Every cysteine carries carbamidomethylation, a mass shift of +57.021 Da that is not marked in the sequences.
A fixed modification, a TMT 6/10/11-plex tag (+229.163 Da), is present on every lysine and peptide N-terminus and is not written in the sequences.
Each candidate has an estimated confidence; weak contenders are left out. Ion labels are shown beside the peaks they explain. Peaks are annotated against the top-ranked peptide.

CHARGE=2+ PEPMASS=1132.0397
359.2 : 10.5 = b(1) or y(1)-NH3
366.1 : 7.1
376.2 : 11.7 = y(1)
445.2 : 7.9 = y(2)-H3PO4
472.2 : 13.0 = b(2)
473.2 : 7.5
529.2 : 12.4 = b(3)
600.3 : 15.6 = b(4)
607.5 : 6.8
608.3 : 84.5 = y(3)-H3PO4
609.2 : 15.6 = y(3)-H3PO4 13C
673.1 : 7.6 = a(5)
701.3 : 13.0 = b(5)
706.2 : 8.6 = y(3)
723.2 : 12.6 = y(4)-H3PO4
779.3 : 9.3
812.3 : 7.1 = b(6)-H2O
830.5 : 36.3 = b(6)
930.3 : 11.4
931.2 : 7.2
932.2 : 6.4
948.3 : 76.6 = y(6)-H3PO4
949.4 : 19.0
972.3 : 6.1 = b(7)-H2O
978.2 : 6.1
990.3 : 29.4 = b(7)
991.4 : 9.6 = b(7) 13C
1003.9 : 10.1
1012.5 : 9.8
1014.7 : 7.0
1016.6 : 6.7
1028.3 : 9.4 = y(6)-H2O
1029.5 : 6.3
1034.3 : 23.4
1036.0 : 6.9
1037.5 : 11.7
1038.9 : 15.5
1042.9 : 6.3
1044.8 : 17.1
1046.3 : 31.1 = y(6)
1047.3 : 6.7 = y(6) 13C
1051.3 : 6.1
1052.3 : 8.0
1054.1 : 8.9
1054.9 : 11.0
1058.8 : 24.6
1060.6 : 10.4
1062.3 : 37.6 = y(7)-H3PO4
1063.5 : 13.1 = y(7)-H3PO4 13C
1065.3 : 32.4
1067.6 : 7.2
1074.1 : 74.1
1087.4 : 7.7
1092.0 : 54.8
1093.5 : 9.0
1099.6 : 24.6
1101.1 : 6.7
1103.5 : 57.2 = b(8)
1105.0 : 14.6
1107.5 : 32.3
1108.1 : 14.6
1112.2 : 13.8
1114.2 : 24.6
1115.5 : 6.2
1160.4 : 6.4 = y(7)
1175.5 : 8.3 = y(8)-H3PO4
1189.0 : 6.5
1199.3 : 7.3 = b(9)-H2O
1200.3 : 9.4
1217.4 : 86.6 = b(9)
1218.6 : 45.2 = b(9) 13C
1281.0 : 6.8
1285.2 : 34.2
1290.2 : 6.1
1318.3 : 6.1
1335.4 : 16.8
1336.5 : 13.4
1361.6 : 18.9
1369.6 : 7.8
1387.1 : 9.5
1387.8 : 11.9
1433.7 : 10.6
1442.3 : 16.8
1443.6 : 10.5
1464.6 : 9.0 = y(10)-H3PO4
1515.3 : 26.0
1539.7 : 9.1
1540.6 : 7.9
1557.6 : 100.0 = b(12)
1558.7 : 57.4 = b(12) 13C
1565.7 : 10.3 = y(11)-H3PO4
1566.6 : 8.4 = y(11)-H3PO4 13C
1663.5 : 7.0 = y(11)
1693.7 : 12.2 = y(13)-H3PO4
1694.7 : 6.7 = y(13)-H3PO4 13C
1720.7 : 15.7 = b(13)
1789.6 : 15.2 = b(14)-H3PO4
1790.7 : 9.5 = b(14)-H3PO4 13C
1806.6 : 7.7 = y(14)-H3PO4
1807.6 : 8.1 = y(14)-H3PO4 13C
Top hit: ELGATECINPQDYS(ph)K (confidence 99%)
Mods: phosphorylation on S14; Molecular formula: C88[13C]8H154N21[15N]2O35PS; Calculated mass: 2262.0645 Da; Explained intensity: 54%; Backbone bonds with an ion: 11 of 14; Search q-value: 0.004; Source protein: Alcohol dehydrogenase 1 (Adh1, P00329); Residues whose order the peaks leave open: E1-L2, P10-D12

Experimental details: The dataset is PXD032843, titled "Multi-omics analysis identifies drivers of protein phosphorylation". Sampled organism(s): Mus musculus. Experimental condition: strain: Collaborative Cross strains (mixed in multiplex); material: liver; treatment: fasted 6 hours; extract: Fe-NTA phosphopeptide enrichment; multiplexed samples: male and female mice of 58 Collaborative Cross strains plus pooled reference. Enzyme used for proteolysis: trypsin. Ions fragmented via CID. Low-resolution MS/MS; allow 0.5 m/z on fragment masses.